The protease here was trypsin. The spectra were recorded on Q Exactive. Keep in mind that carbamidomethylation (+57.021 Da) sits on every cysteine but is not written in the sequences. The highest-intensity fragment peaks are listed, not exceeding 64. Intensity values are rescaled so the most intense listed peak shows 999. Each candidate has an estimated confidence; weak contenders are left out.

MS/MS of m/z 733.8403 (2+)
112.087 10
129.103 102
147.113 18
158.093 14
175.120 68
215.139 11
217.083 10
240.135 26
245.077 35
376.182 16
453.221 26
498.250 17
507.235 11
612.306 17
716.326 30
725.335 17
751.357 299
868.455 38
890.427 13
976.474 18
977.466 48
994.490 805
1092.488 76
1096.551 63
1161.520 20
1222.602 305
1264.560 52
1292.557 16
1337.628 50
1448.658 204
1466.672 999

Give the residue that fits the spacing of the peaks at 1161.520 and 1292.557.
The gap amounts to 131.037; the matching residue is methionine (M) at residue mass 131.040.

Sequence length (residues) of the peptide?
Residues: 12.

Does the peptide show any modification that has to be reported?
None to report.

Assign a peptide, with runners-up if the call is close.
EDIDSRPFSNMR - 99%

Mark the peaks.
1466.672 precursor; 994.490 y8; 1222.602 y10; 751.357 y6; 1092.488 y9-NH3; 175.120 y1; 1264.560 a11; 1337.628 y11; 977.466 y8-NH3; 245.077 b2; 716.326 b6; 1161.520 b10; 976.474 y8-H2O; 376.182 y6 2+; 1292.557 b11; 158.093 y1-NH3; 890.427 y7-NH3; 507.235 y4; 112.087 imm R-NH3; 217.083 a2

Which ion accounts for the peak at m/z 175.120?
The ion at m/z 175.120 is y1, corresponding to the last residue (R), charge 1+.